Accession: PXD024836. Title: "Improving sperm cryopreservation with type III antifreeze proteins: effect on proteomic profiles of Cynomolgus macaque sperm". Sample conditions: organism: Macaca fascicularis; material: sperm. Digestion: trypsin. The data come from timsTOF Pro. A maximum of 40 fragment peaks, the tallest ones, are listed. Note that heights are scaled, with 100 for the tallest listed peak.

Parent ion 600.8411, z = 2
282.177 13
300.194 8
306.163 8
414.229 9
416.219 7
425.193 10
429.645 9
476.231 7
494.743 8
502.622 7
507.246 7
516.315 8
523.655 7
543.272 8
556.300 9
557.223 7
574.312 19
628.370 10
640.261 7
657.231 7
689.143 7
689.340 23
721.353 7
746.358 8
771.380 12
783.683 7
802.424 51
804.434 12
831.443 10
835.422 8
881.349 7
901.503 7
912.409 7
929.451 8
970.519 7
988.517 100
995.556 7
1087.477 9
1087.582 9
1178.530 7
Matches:
#1 LVSVIDQIDKA | 0.99
Modified residues: none
Elemental formula: C53H93N13O18
Precursor mass error: -7.1 ppm
Explained intensity: 51%
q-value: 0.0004
Precursor neutral mass: 1199.668 Da
Residues whose order the peaks leave open: Q7-A11
Matched peaks:
m/z 988.517: y9
m/z 802.424: y7
m/z 689.340: y6
m/z 574.312: y5
m/z 282.177: b3-H2O
m/z 556.300: y5-H2O
m/z 1087.582: y10
m/z 300.194: b3
m/z 970.519: y9-H2O
m/z 901.503: y8